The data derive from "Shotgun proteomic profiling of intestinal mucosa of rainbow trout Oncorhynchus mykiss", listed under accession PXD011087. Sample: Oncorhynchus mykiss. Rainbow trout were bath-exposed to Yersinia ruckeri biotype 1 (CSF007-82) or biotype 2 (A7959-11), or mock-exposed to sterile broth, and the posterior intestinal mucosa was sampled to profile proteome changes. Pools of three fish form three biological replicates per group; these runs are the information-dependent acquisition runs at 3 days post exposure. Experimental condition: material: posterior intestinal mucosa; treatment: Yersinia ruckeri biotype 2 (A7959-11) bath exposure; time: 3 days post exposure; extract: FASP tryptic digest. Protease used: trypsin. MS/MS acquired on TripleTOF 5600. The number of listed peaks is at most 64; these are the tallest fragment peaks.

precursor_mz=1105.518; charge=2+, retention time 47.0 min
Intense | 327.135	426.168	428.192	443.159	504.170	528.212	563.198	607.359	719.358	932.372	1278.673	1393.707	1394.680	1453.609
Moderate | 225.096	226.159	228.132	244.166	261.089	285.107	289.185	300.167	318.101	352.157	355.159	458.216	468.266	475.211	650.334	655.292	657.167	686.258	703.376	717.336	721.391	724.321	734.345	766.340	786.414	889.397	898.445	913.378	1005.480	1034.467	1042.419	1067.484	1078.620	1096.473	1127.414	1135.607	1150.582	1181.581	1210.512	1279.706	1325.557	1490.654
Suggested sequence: EAMEGGEIDGSSVNLDYAKPK
Reliability: 0.90
Next best: none found
Share of listed intensity explained: 19% | Precursor neutral mass: 2209.021 Da | Order not shown by the fragments: E1-A2, M3-I8, G10-L15, D16-K19, P20-K21
Annotation: [(244.166, "y2+ +PK"), (721.391, "y6+"), (1278.673, "y12+"), (1393.707, "y13+ +D"), (1005.480, "y19++"), (932.372, "b9+"), (703.376, "y6-H2O+"), (443.159, "b4-H2O+")]